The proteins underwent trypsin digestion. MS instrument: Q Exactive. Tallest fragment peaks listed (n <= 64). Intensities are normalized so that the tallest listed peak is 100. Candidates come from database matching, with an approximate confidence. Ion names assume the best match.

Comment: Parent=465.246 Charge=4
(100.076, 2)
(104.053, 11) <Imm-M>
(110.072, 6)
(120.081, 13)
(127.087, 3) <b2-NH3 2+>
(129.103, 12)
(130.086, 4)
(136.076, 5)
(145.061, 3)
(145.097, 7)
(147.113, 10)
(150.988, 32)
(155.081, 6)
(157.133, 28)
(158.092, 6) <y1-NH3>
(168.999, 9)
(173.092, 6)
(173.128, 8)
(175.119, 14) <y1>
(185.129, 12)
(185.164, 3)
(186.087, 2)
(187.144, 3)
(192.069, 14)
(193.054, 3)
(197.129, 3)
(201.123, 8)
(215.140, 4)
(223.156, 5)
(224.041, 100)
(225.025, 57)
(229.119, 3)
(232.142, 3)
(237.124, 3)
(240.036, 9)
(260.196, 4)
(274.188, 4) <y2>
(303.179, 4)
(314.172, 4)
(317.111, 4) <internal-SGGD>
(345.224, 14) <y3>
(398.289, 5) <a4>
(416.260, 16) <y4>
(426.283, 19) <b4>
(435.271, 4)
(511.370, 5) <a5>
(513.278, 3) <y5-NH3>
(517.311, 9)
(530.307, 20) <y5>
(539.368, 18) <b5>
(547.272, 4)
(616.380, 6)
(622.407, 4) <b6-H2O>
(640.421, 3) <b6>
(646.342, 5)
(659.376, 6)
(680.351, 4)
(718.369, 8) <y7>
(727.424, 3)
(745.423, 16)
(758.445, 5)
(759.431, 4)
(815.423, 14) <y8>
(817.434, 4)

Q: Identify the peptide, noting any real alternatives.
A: RIGVLTSGGDSPGMNAAVR
Conf.: 0.99
Alternatives: none